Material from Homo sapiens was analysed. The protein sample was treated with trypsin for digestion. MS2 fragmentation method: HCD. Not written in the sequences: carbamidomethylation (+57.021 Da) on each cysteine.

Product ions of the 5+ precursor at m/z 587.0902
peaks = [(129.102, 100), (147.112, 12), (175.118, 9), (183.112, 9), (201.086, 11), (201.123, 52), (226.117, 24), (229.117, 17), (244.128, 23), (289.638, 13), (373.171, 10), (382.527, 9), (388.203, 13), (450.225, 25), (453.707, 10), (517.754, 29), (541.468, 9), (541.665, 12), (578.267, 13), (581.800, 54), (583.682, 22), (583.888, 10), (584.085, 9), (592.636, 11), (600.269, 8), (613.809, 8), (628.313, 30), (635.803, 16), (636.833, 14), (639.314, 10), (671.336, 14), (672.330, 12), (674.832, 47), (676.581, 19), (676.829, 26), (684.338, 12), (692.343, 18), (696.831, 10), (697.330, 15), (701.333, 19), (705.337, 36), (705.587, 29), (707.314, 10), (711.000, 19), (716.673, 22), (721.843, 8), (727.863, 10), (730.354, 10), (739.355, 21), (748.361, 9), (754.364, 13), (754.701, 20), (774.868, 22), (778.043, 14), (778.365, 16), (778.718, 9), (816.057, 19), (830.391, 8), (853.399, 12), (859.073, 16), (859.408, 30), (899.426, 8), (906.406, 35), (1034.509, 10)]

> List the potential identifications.
LDKENAIDRAEQAEADKKQAEDRCK - 0.99

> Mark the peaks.
129.102 y1-H2O
147.112 y1
201.086 int AE
201.123 a2
229.117 b2
244.128 int DK
289.638 y4++
373.171 int DKE
388.203 y9+++
450.225 b8++
453.707 y7++
517.754 y8++
541.468 y23^5
541.665 y23^5 iso1
578.267 y4
581.800 y9++
583.682 precursor-NH3^5
583.888 precursor-NH3^5 iso1
584.085 precursor-NH3^5 iso2
628.313 b11++
639.314 y10++
671.336 b6
674.832 y11++
692.343 b12++
707.314 y5
716.673 y18+++
727.863 b13++
730.354 y12-H2O++
739.355 y12++
754.364 y19+++
754.701 y19+++ iso1
774.868 y13++
778.043 y20+++
816.057 y21+++
830.391 y14-NH3++
859.073 y22+++
859.408 y22+++ iso1
906.406 y7
1034.509 y8